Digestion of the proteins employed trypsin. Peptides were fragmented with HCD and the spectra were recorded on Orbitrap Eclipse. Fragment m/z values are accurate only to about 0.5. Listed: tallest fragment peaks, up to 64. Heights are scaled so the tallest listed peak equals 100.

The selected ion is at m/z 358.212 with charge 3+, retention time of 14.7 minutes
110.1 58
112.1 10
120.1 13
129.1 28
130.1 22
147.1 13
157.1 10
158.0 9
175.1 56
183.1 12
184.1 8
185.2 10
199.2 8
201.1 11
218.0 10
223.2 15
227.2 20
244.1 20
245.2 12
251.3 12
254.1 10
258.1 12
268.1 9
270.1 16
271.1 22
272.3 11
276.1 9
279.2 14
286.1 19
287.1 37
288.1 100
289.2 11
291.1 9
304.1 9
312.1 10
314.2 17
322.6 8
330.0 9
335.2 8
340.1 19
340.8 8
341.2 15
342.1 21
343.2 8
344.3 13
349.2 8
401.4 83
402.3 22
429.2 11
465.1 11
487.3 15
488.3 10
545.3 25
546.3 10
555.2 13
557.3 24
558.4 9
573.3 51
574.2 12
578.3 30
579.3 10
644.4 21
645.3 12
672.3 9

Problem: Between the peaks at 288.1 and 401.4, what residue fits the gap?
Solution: A difference of 113.3 is observed; it matches leucine or isoleucine (L/I), residue mass 113.1.

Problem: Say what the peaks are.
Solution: y1 175.1, y2 288.1, y3 401.4, y5 557.3, y5++ 279.2, y6 644.4, b2 244.1, b4 429.2, b6 573.3, b6++ 287.1, b7 672.3, y1-H2O 157.1, y3 13C 402.3, y5 13C 558.4, b6 13C 574.2

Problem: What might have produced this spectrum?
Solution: SRQGSGVILR (0.99)

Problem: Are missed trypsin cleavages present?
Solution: The number of missed sites is 1: after R2.

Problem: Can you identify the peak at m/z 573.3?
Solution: At m/z 573.3 the ion is b6, which denotes the first 6 residues (SRQGSG), charge 1+.